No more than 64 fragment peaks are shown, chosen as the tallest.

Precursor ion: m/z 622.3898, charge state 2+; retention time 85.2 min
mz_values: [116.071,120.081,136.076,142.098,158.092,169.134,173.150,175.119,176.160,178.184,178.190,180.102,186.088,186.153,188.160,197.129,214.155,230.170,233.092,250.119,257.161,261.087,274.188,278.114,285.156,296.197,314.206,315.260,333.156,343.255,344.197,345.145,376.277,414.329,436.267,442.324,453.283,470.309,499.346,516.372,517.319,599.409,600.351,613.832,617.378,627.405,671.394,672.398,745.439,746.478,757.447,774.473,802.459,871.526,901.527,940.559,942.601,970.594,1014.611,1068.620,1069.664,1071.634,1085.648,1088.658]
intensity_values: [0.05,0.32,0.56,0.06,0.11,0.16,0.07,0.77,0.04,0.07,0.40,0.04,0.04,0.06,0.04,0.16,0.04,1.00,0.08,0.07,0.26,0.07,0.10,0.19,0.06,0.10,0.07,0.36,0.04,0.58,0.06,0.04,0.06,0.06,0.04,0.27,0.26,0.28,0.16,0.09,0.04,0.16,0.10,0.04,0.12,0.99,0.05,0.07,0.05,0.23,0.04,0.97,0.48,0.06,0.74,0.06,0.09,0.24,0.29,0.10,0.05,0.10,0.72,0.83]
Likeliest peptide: (+229.16)-LVGQFPVVR
Match confidence: very high, 99%
Modified residues: a TMT 6/10/11-plex tag on the N-terminus | Calculated mass: 1242.7651 Da | Precursor error: -0.1 ppm | Protein's organism: Homo sapiens | Peptide ends: one end was not made by the enzyme | Order taken from the database: none
Assignments: y1+ at 175.119, y2+ at 274.188, y4+ at 470.309, y5+ at 617.378, y6+ at 745.439, y7+ at 802.459, y8+ at 901.527, b1+ at 343.255, b2+ at 442.324, b3+ at 499.346, b4+ at 627.405, b5+ at 774.473, b6+ at 871.526, b7+ at 970.594, b8+ at 1069.664, y1-NH3+ at 158.092, y2-NH3+ at 257.161, y4-NH3+ at 453.283, y5-NH3+ at 600.351, b5-NH3+ at 757.447, a1+ at 315.260, a2+ at 414.329, a4+ at 599.409, a5+ at 746.478, a7+ at 942.601, int(PV-CO) at 169.134, int(GQ) at 186.088, int(PV) at 197.129, int(VGQ) at 285.156, int(PVV) at 296.197, int(GQF) at 333.156, int(FPV) at 344.197, immonium F at 120.081, intact tag at 230.170

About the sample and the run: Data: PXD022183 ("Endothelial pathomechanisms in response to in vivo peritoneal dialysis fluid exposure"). Sample source (organism): Homo sapiens. Proteins were cut into peptides with trypsin. Instrument = Q Exactive; fragmentation = HCD.